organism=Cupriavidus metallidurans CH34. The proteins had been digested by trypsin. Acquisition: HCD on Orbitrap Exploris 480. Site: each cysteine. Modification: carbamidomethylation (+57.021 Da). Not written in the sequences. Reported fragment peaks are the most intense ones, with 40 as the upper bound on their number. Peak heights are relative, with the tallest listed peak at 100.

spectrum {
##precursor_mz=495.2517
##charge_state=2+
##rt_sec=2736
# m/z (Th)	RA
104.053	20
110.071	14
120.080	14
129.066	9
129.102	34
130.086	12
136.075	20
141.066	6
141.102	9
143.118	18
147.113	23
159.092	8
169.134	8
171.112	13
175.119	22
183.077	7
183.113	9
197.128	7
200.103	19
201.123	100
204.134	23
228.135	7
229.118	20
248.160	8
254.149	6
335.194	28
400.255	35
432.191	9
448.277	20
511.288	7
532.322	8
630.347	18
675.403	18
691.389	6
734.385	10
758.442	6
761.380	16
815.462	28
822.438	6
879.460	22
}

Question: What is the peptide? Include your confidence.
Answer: DLMTEPVGK
Posterior probability: 99%

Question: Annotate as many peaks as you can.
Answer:
mz,ion
201.123,a2
400.255,y4
129.102,y1-H2O
147.113,y1
204.134,y2
229.118,b2
104.053,immonium M
630.347,y6
761.380,y7
130.086,y1-NH3
169.134,internal-PV-CO
197.128,internal-PV
511.288,y5-H2O
254.149,internal-PVG

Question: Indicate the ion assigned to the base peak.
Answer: For m/z 201.123, the assignment is a2: the first 2 residues (DL), charge 1+, minus CO.

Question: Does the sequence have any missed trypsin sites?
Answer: No missed sites.

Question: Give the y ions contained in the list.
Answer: y1, y2, y4, y6 and y7.

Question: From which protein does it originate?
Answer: Aconitate hydratase (acnA2, Q1LKF7), residues 568 to 576.